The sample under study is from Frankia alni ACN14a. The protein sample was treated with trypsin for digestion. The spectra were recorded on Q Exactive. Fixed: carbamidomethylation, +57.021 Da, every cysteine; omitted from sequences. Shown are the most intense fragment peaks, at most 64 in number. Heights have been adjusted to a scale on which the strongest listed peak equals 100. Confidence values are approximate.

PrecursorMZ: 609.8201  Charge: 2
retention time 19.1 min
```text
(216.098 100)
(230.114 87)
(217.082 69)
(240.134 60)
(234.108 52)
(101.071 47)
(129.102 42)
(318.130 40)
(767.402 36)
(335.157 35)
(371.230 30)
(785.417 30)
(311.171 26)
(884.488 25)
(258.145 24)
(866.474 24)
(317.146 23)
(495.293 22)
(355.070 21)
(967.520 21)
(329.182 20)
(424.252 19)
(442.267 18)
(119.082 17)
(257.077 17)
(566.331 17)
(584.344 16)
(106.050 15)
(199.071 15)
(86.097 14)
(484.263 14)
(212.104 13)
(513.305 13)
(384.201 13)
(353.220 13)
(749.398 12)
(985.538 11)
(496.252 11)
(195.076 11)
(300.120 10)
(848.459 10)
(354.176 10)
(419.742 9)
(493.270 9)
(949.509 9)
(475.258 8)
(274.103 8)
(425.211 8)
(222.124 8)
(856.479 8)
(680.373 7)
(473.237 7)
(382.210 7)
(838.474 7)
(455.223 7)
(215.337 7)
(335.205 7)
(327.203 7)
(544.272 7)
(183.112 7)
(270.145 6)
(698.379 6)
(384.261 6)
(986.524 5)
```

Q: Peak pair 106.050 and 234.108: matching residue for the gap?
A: Observed 128.058, residue mass 128.059, matched to glutamine (Q).

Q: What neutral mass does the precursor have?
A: 1217.626 Da. Working: subtract the proton mass 1.00728 from the m/z, then multiply by 2.

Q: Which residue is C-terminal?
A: The residue is serine (S).

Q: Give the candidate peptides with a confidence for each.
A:
  EKIAAAGGSVTQS	secure

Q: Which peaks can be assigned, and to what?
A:
216.098 y2-H2O
230.114 TQ internal
217.082 y2-NH3
240.134 b2-H2O
234.108 y2
101.071 immonium Q
318.130 y3-NH3
767.402 b9-H2O
335.157 y3
371.230 b3
785.417 b9
311.171 VTQ-H2O internal
884.488 b10
258.145 b2
866.474 b10-H2O
317.146 y3-H2O
495.293 b5-H2O
967.520 b11-H2O
329.182 VTQ internal
424.252 b4-H2O
442.267 b4
566.331 b6-H2O
584.344 b6
106.050 y1
86.097 immonium L/I
484.263 b11-H2O²⁺
212.104 TQ-H2O internal
513.305 b5
353.220 b3-H2O
985.538 b11
493.270 b11²⁺
680.373 b8-H2O
327.203 IAAA internal
698.379 b8
384.261 KIAA internal

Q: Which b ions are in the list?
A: b2, b3, b4, b5, b6, b8, b9, b10 and b11.

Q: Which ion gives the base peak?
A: The ion y2-H2O gives the peak at m/z 216.098; it corresponds to the last 2 residues (QS), charge 1+ after loss of water.

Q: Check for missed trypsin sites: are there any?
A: 1; cleavage was missed after K2.